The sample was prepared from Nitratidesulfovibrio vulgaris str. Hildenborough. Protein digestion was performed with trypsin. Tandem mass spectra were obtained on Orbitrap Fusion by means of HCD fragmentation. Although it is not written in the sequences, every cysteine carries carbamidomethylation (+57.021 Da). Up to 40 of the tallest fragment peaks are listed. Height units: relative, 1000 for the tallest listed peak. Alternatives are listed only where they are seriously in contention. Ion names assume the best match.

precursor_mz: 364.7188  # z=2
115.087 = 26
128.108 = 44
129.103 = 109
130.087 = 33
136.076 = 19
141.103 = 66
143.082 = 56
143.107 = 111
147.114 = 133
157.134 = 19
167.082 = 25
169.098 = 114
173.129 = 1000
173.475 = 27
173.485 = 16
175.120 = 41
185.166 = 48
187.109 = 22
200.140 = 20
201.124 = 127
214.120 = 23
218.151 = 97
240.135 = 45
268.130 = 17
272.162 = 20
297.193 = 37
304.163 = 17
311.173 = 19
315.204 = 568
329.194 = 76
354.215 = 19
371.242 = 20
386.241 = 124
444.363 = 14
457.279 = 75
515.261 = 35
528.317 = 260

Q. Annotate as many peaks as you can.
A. y(1) +K 147.114, y(2) +A 218.151, y(3) +P 315.204, y(4) +A 386.241, y(5) +A 457.279, y(6) +A 528.317, b(2) +SL 201.124, b(3) +A 272.162, y(1)-H2O 129.103, y(1)-NH3 130.087, y(2)-H2O 200.140, y(3)-H2O 297.193, a(2) 173.129, AA-CO internal 115.087, AP-CO internal 141.103, AA internal 143.082, AP internal 169.098, AAA internal 214.120, AAP internal 240.135, AAAP internal 311.173

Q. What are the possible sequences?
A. SLAAAPAK [99%]

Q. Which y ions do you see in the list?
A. y1, y2, y3, y4, y5 and y6.

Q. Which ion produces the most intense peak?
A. Peak m/z 173.129 -> a(2): the first 2 residues (SL), charge 1+, minus CO.

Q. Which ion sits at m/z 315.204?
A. You are looking at y(3) at m/z 315.204, which corresponds to the last 3 residues (PAK), charge 1+.

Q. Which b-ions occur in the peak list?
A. b2 and b3.